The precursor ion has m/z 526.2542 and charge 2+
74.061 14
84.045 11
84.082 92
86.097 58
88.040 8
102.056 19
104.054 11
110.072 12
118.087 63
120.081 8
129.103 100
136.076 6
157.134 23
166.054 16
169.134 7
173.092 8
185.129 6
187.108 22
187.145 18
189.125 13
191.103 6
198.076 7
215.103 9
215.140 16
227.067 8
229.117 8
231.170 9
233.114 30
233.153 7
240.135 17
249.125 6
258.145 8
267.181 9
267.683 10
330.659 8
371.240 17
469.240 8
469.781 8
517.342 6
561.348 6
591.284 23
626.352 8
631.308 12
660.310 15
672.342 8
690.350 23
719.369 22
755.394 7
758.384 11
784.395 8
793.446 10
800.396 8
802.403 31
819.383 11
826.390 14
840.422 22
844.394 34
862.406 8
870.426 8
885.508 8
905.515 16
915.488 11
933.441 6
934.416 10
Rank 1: KLM(ox)SDVEDV
Probability: 0.99
Modified residues: oxidation on M3
Chemical formula: C43H74N10O18S
Theoretical neutral mass: 1050.4903 Da
Precursor error: +3.3 ppm
Explained intensity: 38%
Bond coverage: 4 of 8
Species: Homo sapiens
Fragment assignments:
74.061 14 n/a
84.045 11 imm E-18
84.082 92 imm K-17
86.097 58 imm L/I
88.040 8 imm D
102.056 19 imm E
104.054 11 imm M
110.072 12 n/a
118.087 63 y1
120.081 8 n/a
129.103 100 n/a
136.076 6 n/a
157.134 23 n/a
166.054 16 n/a
169.134 7 n/a
173.092 8 n/a
185.129 6 n/a
187.108 22 n/a
187.145 18 n/a
189.125 13 n/a
191.103 6 n/a
198.076 7 n/a
215.103 9 y2-18
215.140 16 n/a
227.067 8 n/a
229.117 8 n/a
231.170 9 n/a
233.114 30 y2
233.153 7 n/a
240.135 17 n/a
249.125 6 n/a
258.145 8 n/a
267.181 9 n/a
267.683 10 n/a
330.659 8 n/a
371.240 17 n/a
469.240 8 n/a
469.781 8 n/a
517.342 6 n/a
561.348 6 n/a
591.284 23 b5
626.352 8 b6-64
631.308 12 n/a
660.310 15 n/a
672.342 8 b6-18
690.350 23 b6
719.369 22 n/a
755.394 7 b7-64
758.384 11 n/a
784.395 8 n/a
793.446 10 n/a
800.396 8 n/a
802.403 31 n/a
819.383 11 b7
826.390 14 n/a
840.422 22 n/a
844.394 34 n/a
862.406 8 n/a
870.426 8 b8-64
885.508 8 n/a
905.515 16 n/a
915.488 11 n/a
933.441 6 n/a
934.416 10 b8

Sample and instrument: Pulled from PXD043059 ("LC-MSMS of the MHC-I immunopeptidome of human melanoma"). Origin (species): Homo sapiens. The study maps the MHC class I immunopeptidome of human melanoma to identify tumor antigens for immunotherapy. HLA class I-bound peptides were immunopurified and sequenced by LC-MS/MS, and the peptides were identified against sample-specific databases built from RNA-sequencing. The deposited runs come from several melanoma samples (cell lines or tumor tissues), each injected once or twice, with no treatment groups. Sample details: extract: MHC class I immunoprecipitated peptides. Take into account that no protease digestion was applied to these peptides. Data were collected on orbitrap.